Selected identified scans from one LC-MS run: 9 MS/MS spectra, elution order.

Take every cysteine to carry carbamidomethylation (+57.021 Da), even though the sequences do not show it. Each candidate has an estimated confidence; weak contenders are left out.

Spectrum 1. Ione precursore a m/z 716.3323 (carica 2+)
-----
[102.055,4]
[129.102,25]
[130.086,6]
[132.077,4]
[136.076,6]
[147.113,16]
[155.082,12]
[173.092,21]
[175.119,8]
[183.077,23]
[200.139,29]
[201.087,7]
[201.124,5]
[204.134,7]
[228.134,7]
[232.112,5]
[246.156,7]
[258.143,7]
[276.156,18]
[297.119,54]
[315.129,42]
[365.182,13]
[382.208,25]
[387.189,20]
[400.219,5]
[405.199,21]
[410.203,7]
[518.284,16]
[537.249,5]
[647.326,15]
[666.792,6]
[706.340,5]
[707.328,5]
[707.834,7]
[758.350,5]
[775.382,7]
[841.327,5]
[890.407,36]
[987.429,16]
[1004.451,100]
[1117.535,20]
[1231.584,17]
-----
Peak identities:
- a1, 102.055
- y1-H2O, 129.102
- y1-NH3, 130.086
- y1, 147.113
- a2, 173.092
- b2-H2O, 183.077
- internal-NI-CO, 200.139
- b2, 201.087
- internal-NI, 228.134
- y2-H2O, 258.143
- y2, 276.156
- b3-H2O, 297.119
- b3, 315.129
- y3-H2O, 387.189
- y3, 405.199
- b4-H2O, 410.203
- y4, 518.284
- y5, 647.326
- prec-H2O++, 707.328
- prec-H2O++ 13C, 707.834
- y6-NH3, 758.350
- y6, 775.382
- y7, 890.407
- y8-NH3, 987.429
- y8, 1004.451
- y9, 1117.535
- y10, 1231.584
Best hit: EANINDQELEEK (prob. 99%)
Elemental formula: C58H94N16O26
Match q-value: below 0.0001
From protein: Chromodomain-helicase-DNA-binding protein Mi-2 homolog (NEZAVI_LOCUS6620, A0A9P0H761)

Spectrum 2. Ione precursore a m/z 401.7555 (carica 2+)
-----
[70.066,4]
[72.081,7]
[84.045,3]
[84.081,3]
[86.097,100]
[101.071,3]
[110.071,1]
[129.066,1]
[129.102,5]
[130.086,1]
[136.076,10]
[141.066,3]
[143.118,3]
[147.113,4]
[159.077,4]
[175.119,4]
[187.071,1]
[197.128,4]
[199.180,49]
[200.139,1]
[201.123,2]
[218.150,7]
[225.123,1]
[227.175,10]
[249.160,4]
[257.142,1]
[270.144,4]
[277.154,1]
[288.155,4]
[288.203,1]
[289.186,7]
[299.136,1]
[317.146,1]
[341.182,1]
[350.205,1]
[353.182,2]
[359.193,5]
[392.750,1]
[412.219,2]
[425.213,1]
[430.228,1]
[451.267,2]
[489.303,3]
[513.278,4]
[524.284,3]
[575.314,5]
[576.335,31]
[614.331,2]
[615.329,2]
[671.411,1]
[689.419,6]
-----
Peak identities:
- imm(K-NH3), 84.081
- imm(L/I), 86.097
- y1-H2O, 129.102
- y1-NH3, 130.086
- y1, 147.113
- a2, 199.180
- y2-H2O, 200.139
- y2-NH3, 201.123
- y2, 218.150
- b2, 227.175
- internal-LSS-H2O, 270.144
- internal-LSS, 288.155
- y3, 289.186
- internal-SSIA, 359.193
- prec-H2O++, 392.750
- y5, 489.303
- y6, 576.335
- y7-H2O, 671.411
- y7, 689.419
Best hit: LLSSIAAK (prob. 99%)
Elemental formula: C36H67N9O11
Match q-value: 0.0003
From protein: Dolichyl-diphosphooligosaccharide--protein glycosyltransferase subunit 2 (NEZAVI_LOCUS12781, A0A9P0HLS2)

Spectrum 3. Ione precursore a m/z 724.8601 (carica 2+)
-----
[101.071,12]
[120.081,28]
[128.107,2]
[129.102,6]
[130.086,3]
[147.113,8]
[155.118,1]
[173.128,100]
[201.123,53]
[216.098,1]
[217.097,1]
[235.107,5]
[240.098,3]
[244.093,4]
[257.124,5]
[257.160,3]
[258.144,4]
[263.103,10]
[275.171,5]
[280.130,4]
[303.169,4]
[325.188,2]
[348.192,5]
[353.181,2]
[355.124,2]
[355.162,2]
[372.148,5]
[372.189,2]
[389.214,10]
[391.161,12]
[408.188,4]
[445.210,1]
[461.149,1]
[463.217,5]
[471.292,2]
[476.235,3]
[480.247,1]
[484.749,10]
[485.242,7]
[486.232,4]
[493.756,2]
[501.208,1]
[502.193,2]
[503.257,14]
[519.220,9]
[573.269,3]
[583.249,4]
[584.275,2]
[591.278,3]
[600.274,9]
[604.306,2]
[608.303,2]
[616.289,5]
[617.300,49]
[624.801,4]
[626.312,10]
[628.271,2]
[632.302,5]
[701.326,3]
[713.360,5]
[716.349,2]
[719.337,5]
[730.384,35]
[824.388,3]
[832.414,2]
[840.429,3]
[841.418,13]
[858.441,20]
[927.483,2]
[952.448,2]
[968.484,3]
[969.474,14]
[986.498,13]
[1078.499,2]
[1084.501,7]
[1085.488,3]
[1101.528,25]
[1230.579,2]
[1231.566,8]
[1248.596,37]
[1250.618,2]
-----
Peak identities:
- imm(Q), 101.071
- imm(F), 120.081
- y1-H2O, 129.102
- y1-NH3, 130.086
- y1, 147.113
- a2, 173.128
- b2, 201.123
- internal-DQ-CO, 216.098
- internal-FD-CO, 235.107
- internal-DQ, 244.093
- internal-QQ, 257.124
- y2-H2O, 257.160
- y2-NH3, 258.144
- internal-FD, 263.103
- y2, 275.171
- b3, 348.192
- y3-NH3, 372.189
- y3, 389.214
- internal-FDQ, 391.161
- b4-H2O, 445.210
- b4, 463.217
- y8-NH3++, 485.242
- y4-NH3, 486.232
- y8++, 493.756
- y4, 503.257
- internal-FDQQ, 519.220
- b5-H2O, 573.269
- b5, 591.278
- y5-NH3, 600.274
- y10-NH3++, 616.289
- y5, 617.300
- y10++, 624.801
- b6-H2O, 701.326
- y6-NH3, 713.360
- prec-NH3++, 716.349
- b6, 719.337
- y6, 730.384
- b7, 832.414
- y7-NH3, 841.418
- y7, 858.441
- y8-NH3, 969.474
- y8, 986.498
- y9-NH3, 1084.501
- y9, 1101.528
- y10-H2O, 1230.579
- y10-NH3, 1231.566
- y10, 1248.596
Best hit: TVFDQQINNNQK (prob. 99%)
Elemental formula: C61H97N19O22
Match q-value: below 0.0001
From protein: Uncharacterized protein (NEZAVI_LOCUS7254, A0A9P0H8W5)

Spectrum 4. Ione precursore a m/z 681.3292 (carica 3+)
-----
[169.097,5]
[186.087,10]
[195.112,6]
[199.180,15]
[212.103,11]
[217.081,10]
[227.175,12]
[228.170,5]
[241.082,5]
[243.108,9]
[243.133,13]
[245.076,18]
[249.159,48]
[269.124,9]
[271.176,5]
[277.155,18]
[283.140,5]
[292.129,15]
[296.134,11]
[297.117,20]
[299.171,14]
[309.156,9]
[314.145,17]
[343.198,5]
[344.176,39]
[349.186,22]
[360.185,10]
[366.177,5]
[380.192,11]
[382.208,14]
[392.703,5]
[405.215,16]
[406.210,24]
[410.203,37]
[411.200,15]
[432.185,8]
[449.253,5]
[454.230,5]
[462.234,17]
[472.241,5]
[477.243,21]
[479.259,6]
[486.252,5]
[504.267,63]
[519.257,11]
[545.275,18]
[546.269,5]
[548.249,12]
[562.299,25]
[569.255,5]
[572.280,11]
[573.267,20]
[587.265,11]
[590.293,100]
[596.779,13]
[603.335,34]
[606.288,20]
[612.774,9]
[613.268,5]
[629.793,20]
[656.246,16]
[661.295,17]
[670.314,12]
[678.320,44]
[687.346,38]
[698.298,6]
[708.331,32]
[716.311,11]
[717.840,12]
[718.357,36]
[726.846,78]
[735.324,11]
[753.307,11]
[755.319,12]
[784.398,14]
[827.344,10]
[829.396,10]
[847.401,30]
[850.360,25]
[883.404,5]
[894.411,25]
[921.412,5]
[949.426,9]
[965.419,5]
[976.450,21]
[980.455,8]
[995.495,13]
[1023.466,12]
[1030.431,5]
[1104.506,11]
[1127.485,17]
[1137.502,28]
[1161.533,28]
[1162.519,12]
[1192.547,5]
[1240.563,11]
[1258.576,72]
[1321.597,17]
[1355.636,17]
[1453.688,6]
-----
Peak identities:
- internal-AP, 169.097
- internal-QG, 186.087
- internal-PP, 195.112
- internal-PGG, 212.103
- internal-ED-CO, 217.081
- internal-VK, 228.170
- internal-QGG, 243.108
- y2-H2O, 243.133
- internal-ED, 245.076
- a2, 249.159
- b2, 277.155
- internal-GGAP, 283.140
- internal-YQ, 292.129
- internal-PPGG, 309.156
- internal-QGGA, 314.145
- internal-DVK, 343.198
- internal-PPPG, 349.186
- internal-PPGGA, 380.192
- b3, 405.215
- internal-PPPGG, 406.210
- b4, 462.234
- internal-EDVK, 472.241
- internal-PPPGGA, 477.243
- y4-H2O, 486.252
- y4, 504.267
- b5, 519.257
- a6, 562.299
- b6-H2O, 572.280
- b6-NH3, 573.267
- b6, 590.293
- y5, 603.335
- y12++, 629.793
- b7-NH3, 670.314
- y13++, 678.320
- b7, 687.346
- y14-H2O++, 717.840
- y6, 718.357
- y14++, 726.846
- b8, 784.398
- y7-H2O, 829.396
- y7, 847.401
- y8, 976.450
- b11, 995.495
- y10, 1104.506
- y11, 1161.533
- y12-H2O, 1240.563
- y12, 1258.576
- y13, 1355.636
Best hit: LYQGGAPPPGGAEEDVKDEL (prob. 99%)
Elemental formula: C89H136N22O33
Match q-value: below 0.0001
From protein: Endoplasmic reticulum chaperone BIP (NEZAVI_LOCUS11032, A0A9P0HHD9)

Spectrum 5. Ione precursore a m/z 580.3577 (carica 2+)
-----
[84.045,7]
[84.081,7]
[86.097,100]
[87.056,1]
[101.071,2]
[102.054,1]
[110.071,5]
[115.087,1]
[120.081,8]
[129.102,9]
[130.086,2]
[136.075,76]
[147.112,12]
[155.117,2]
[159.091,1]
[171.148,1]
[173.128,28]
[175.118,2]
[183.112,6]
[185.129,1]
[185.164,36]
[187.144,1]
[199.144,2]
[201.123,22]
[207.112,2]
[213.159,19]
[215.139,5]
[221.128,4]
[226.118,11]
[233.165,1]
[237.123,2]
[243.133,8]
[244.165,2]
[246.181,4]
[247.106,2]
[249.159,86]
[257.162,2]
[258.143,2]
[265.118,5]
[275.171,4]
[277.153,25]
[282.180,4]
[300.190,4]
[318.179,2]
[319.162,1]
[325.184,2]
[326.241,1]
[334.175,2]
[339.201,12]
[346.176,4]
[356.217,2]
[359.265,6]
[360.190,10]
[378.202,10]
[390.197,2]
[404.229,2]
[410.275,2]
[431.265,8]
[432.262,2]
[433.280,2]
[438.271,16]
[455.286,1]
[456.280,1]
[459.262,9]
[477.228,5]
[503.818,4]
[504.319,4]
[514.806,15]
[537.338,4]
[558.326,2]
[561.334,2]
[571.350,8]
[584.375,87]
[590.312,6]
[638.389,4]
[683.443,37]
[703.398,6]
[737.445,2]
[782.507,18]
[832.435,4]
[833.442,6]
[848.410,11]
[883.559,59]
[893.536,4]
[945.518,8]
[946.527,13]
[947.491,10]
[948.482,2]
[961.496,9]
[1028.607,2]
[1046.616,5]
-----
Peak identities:
- imm(Q-NH3), 84.045
- imm(K-NH3), 84.081
- imm(L/I), 86.097
- imm(Q), 101.071
- y1-H2O, 129.102
- y1-NH3, 130.086
- imm(Y), 136.075
- y1, 147.112
- internal-VV-CO, 171.148
- internal-TV-CO, 173.128
- internal-TV-H2O, 183.112
- internal-VV, 199.144
- internal-TV, 201.123
- internal-PQ, 226.118
- internal-YT-CO, 237.123
- y2, 246.181
- internal-YT-H2O, 247.106
- a2, 249.159
- internal-YT, 265.118
- b2, 277.153
- internal-TVV-H2O, 282.180
- internal-TVV, 300.190
- internal-VPQ, 325.184
- internal-PQL, 339.201
- y3, 359.265
- b3-H2O, 360.190
- b3, 378.202
- y8-H2O++, 433.280
- internal-VPQL, 438.271
- b4-H2O, 459.262
- y9-H2O++, 514.806
- b5-H2O, 558.326
- prec-H2O++, 571.350
- y5, 584.375
- y6, 683.443
- y7, 782.507
- y8, 883.559
- y9-H2O, 1028.607
- y9, 1046.616
Best hit: LYTVVPQLVK (prob. 99%)
Elemental formula: C56H94N12O14
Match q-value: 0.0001
From protein: Isoleucine--tRNA ligase, cytoplasmic (NEZAVI_LOCUS10695, A0A9P0HGT8)
Likely also present: IVLEILSDQK, 2+, precursor 579.34. Ions: b2 213.159, y2 275.171, b3 326.241, y3 390.197, b4 455.286, y4 477.228, y5 590.312, y6 703.398, y7 832.435, y8 945.518

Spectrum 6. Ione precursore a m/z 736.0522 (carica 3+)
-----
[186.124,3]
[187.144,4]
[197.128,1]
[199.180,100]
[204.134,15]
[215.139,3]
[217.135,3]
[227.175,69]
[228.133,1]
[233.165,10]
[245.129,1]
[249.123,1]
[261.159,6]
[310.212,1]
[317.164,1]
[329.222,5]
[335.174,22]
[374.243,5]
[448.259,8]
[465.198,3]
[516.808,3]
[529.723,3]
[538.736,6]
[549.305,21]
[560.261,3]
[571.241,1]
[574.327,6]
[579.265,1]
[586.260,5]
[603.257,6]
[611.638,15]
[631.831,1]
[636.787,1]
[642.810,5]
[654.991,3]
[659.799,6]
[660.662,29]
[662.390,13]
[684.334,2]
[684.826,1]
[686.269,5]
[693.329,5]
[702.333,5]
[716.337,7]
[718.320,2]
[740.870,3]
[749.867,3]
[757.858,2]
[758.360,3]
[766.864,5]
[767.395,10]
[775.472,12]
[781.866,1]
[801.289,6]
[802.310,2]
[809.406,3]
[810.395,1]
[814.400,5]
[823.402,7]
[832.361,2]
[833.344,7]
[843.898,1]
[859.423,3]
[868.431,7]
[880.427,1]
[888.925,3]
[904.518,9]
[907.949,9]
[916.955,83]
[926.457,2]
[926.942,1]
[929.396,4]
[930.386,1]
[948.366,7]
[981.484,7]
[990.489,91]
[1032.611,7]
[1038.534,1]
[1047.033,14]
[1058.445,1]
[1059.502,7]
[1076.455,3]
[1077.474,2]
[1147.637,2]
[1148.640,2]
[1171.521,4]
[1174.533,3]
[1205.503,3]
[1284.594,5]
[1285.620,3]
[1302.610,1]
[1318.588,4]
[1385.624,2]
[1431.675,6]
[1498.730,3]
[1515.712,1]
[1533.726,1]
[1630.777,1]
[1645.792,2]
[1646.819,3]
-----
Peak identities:
- y2-H2O, 186.124
- internal-IT-CO, 187.144
- internal-IT-H2O, 197.128
- a2, 199.180
- y2, 204.134
- internal-IT, 215.139
- internal-FP-CO, 217.135
- b2, 227.175
- internal-IF-CO, 233.165
- internal-FP, 245.129
- internal-IF, 261.159
- y3-H2O, 317.164
- y3, 335.174
- b3, 374.243
- y4, 448.259
- y9++, 516.808
- y5, 549.305
- y10++, 574.327
- y16+++, 611.638
- y11++, 631.831
- b11-H2O++, 642.810
- y17+++, 660.662
- y6, 662.390
- internal-PSDRDD, 686.269
- b12++, 716.337
- y13++, 767.395
- y7, 775.472
- y15-H2O++, 859.423
- y15++, 868.431
- y8, 904.518
- y16-H2O++, 907.949
- y16++, 916.955
- y17-H2O++, 981.484
- y17++, 990.489
- y9, 1032.611
- y18++, 1047.033
- b9, 1059.502
- y10, 1147.637
- y10 13C, 1148.640
- b10, 1174.533
- b12, 1431.675
Best hit: IIFPSDRDDDKELITIMGK (prob. 99%)
Elemental formula: C97H160N24O32S
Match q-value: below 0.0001
From protein: K Homology domain-containing protein (NEZAVI_LOCUS5212, A0A9P0H3T1)

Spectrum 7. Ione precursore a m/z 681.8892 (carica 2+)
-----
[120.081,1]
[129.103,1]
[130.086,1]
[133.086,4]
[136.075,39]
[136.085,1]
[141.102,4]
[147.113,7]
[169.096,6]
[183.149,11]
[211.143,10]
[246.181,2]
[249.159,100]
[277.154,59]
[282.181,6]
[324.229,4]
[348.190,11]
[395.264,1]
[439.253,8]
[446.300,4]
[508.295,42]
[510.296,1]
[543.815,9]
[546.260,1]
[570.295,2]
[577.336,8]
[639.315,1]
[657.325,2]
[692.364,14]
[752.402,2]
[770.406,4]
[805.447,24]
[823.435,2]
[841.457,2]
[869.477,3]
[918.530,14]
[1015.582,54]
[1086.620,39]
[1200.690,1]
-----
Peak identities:
- y1-H2O, 129.103
- y1-NH3, 130.086
- imm(Y), 136.075
- internal-AP-CO, 141.102
- y1, 147.113
- internal-AP, 169.096
- internal-PL-CO, 183.149
- internal-PL, 211.143
- y2, 246.181
- a2, 249.159
- b2, 277.154
- internal-IAP, 282.181
- internal-PLL, 324.229
- b3, 348.190
- internal-IAPL, 395.264
- internal-PLLD, 439.253
- y4, 446.300
- y9++, 508.295
- y10++, 543.815
- internal-PLLDM, 570.295
- y5, 577.336
- internal-PLLDMS, 657.325
- y6, 692.364
- y7, 805.447
- y8, 918.530
- y9, 1015.582
- y10, 1086.620
Best hit: YIAPLLDMSLVK (prob. 99%)
Elemental formula: C64H107N13O17S
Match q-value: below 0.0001
From protein: Uncharacterized protein (NEZAVI_LOCUS506, A0A9P0DW39)

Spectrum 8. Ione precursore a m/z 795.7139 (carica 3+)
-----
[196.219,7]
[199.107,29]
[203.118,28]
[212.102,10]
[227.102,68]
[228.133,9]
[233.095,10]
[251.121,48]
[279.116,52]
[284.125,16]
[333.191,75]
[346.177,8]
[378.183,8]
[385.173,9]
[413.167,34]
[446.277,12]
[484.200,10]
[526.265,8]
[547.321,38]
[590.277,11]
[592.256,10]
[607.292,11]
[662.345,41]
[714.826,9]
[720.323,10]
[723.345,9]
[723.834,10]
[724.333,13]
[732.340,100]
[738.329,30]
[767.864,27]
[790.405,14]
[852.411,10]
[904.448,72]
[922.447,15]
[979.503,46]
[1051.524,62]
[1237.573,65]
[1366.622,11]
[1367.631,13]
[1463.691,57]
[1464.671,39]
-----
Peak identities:
- internal-PE-CO, 199.107
- internal-PE, 227.102
- internal-VQ, 228.133
- internal-TM, 233.095
- a2, 251.121
- b2, 279.116
- internal-PEG, 284.125
- y2, 333.191
- internal-TMI, 346.177
- b3, 378.183
- internal-PEGE, 413.167
- y3, 446.277
- y8++, 526.265
- y4, 547.321
- b5, 607.292
- y5, 662.345
- b6-H2O, 720.323
- y12-NH3++, 723.834
- y12-NH3++ 13C, 724.333
- y12++, 732.340
- b6, 738.329
- y13++, 767.864
- y6, 790.405
- y7, 904.448
- b8, 922.447
- y8, 1051.524
- y10, 1237.573
- y11, 1366.622
- y11 13C, 1367.631
Best hit: FMVQTMIAPEGEFNQDTLWK (prob. 99%)
Elemental formula: C108H161N25O32S2
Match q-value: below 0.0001
From protein: MSP domain-containing protein (NEZAVI_LOCUS1625, A0A9P0GWH2)

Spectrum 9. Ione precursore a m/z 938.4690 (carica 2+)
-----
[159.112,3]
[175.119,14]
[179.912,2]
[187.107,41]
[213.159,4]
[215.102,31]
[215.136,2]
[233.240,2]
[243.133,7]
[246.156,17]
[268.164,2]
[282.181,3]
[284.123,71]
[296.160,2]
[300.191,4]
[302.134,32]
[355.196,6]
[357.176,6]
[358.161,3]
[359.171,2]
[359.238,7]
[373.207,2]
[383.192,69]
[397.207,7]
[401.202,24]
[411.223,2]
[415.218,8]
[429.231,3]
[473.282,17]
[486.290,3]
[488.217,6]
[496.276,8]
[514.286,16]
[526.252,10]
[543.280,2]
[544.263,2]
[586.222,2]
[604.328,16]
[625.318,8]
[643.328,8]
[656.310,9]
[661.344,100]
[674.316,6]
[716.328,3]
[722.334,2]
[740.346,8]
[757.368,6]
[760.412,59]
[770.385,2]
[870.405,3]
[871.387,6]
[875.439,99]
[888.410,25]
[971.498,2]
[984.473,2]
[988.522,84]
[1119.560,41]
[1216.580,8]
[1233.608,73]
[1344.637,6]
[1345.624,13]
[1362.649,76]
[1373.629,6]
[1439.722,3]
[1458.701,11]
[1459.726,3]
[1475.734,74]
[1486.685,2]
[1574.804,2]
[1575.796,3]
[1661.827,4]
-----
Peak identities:
- y1, 175.119
- a2, 187.107
- internal-VL, 213.159
- b2, 215.102
- internal-LE-CO, 215.136
- internal-LE, 243.133
- y2, 246.156
- internal-SVL-H2O, 282.181
- b3-H2O, 284.123
- internal-SVL, 300.191
- b3, 302.134
- internal-LEN, 357.176
- internal-NMI, 359.171
- y3, 359.238
- a4, 373.207
- b4-H2O, 383.192
- b4, 401.202
- internal-SVLE, 429.231
- y4, 473.282
- a5, 486.290
- internal-LENM, 488.217
- b5-H2O, 496.276
- b5, 514.286
- y5, 604.328
- b6-H2O, 625.318
- b6, 643.328
- y6, 661.344
- b7-NH3, 740.346
- b7, 757.368
- y7, 760.412
- b8-H2O, 870.405
- b8-NH3, 871.387
- y8, 875.439
- b8, 888.410
- y9-NH3, 971.498
- b9-NH3, 984.473
- y9, 988.522
- y10, 1119.560
- y11-NH3, 1216.580
- y11, 1233.608
- y12-H2O, 1344.637
- y12-NH3, 1345.624
- y12, 1362.649
- y13-NH3, 1458.701
- y13, 1475.734
- y14, 1574.804
- y14 13C, 1575.796
- y15, 1661.827
Best hit: DVSVLENMIDVGMNIAR (prob. 99%)
Elemental formula: C78H134N22O27S2
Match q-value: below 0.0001
From protein: Pyruvate kinase (NEZAVI_LOCUS10826, A0A9P0MR38)

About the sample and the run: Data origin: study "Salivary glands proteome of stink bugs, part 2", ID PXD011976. Taxonomy: Nezara viridula. Salivary gland proteomes of two phytophagous stink bugs, the invasive brown marmorated stink bug and the native southern green stink bug, were characterised by LC-MS/MS to compare salivary protein functions relevant to plant-insect interactions. This part of the dataset holds the southern green stink bug sample. Sample details: material: salivary glands; sex and stage: mature female; extract: soluble protein extract, trypsin digest. Digest: trypsin. MS used: Q Exactive Plus.